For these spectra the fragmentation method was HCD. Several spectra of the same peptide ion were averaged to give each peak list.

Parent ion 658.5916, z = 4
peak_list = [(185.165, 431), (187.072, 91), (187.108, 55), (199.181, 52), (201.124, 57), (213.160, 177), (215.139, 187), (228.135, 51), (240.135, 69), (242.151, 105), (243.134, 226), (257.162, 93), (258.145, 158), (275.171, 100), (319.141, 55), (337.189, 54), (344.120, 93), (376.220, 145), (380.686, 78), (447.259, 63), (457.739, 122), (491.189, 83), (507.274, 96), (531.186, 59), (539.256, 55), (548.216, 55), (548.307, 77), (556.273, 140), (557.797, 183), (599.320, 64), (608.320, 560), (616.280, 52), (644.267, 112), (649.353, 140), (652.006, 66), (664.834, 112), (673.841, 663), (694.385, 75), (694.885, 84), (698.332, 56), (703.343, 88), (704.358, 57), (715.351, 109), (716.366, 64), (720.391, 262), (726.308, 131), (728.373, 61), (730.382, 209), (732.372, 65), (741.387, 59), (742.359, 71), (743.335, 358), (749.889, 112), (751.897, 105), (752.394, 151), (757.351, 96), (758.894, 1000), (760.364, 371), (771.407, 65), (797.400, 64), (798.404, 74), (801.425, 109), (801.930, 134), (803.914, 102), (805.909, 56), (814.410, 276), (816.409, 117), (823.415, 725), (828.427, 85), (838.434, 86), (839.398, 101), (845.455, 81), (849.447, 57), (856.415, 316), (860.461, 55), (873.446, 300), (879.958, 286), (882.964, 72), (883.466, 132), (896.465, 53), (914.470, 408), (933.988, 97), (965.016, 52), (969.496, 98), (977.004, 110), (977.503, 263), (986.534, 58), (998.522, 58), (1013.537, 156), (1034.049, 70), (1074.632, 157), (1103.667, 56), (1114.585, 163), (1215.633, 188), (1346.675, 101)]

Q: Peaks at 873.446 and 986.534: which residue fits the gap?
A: Between the peaks lies a gap of 113.088, matching leucine or isoleucine (L/I), for which the residue mass is 113.084.

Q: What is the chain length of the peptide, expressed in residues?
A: 24 residues in total.

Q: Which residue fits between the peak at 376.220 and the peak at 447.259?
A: The residue matching the gap of 71.039 is alanine (A), residue mass 71.037.

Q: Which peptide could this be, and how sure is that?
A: VINDNFGIIEGLMTTVH(cam)ATTATQK (confidence 0.99)

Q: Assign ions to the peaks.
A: 275.171 y2, 376.220 y3, 447.259 y4, 548.307 y5, 649.353 y6, 720.391 y7, 914.470 y8, 457.739 y8^2+, 1013.537 y9, 507.274 y9^2+, 1114.585 y10, 557.797 y10^2+, 1215.633 y11, 608.320 y11^2+, 1346.675 y12, 673.841 y12^2+, 730.382 y13^2+, 758.894 y14^2+, 823.415 y15^2+, 879.958 y16^2+, 965.016 y18^2+, 213.160 b2, 556.273 b5, 703.343 b6, 760.364 b7, 873.446 b8, 986.534 b9, 257.162 y2-H2O, 258.145 y2-NH3, 896.465 y8-H2O, 599.320 y11-H2O^2+, 664.834 y12-H2O^2+, 749.889 y14-H2O^2+, 814.410 y15-H2O^2+, 742.359 b7-H2O, 743.335 b7-NH3, 856.415 b8-NH3, 969.496 b9-NH3, 185.165 a2, 732.372 a7, 845.455 a8, 187.072 int(EG), 201.124 int(TV), 215.139 int(IE-CO), 228.135 int(IN), 243.134 int(IE), 319.141 int(NFG), 344.120 int(NDN), 491.189 int(NDNF), 704.358 b6 M+1

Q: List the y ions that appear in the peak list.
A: y2, y3, y4, y5, y6, y7, y8, y9, y10, y11, y12, y13, y14, y15, y16 and y18.

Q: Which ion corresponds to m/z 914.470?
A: m/z 914.470 is y8: the last 8 residues (HATTATQK), charge 1+.